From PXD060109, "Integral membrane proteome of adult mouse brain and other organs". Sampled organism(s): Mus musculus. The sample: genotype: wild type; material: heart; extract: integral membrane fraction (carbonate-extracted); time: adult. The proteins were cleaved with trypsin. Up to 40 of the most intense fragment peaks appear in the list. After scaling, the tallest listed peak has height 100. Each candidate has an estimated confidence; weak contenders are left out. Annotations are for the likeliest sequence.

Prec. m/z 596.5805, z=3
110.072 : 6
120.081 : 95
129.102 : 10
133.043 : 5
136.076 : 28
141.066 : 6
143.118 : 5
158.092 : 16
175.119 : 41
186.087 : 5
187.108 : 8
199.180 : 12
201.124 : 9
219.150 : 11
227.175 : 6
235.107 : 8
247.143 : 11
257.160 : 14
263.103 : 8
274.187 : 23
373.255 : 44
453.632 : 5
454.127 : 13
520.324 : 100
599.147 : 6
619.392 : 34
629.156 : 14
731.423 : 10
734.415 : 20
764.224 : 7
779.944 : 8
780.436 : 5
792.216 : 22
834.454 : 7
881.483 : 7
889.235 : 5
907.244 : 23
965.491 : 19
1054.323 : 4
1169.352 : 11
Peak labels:
120.081 imm. F
133.043 imm. C(cam)
136.076 imm. Y
158.092 a2
175.119 y1
186.087 b2
219.150 internal VF-CO
235.107 internal DF-CO
247.143 internal VF
257.160 y2-NH3
263.103 internal DF
274.187 y2
373.255 y3
520.324 y4
619.392 y5
629.156 b6
734.415 y6
764.224 a7
792.216 b7
881.483 y7
889.235 b8-H2O
907.244 b8
1054.323 b9
Call: NAC[Carbamidomethyl]GSDYDFDVFVVR with an aluminium ion in place of three protons (+23.958 Da); the site is not settled
Posterior probability: 90%
From protein: NADH dehydrogenase [ubiquinone] flavoprotein 1, mitochondrial (Ndufv1, Q91YT0) | Measured neutral mass: 1786.720 Da